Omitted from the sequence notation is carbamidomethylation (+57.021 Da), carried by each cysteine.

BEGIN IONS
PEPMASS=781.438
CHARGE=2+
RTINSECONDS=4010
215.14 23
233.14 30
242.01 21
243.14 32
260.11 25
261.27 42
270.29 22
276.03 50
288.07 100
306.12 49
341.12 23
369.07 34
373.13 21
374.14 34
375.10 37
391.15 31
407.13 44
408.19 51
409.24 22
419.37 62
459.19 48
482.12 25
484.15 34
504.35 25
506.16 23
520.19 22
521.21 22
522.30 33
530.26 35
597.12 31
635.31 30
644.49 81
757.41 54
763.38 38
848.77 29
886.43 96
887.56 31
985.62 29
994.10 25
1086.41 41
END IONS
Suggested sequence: FQMLIEAQLDLLK
Conf.: fairly high
Next best: nothing close
Modified residues: none
Calculated mass: 1560.8586 Da
Cleavages seen: 5 of 12
From protein: Septum site-determining protein DivIVA (divIVA, P71021)
Taxon: Bacillus subtilis
Precursor neutral mass: 1560.861 Da
Residues whose order the peaks leave open: F1-Q2, I5-D10, L12-K13
Ions assigned: 242.01 = y2-18, 260.11 = y2, 276.03 = b2, 373.13 = y3, 407.13 = b3, 520.19 = b4, 522.30 = y9^2

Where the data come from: Sample source (organism): Bacillus subtilis subsp. subtilis NCIB 3610 = ATCC 6051 = DSM 10. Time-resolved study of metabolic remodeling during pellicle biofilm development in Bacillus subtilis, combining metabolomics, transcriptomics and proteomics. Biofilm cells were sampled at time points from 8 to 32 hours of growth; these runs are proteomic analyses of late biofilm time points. The sample: strain: NCIB 3610; material: pellicle biofilm cells; time: 32 h. Proteins were subjected to digestion with trypsin. Spectra were acquired by HCD fragmentation. Expect fragment mass errors of up to 0.5 m/z.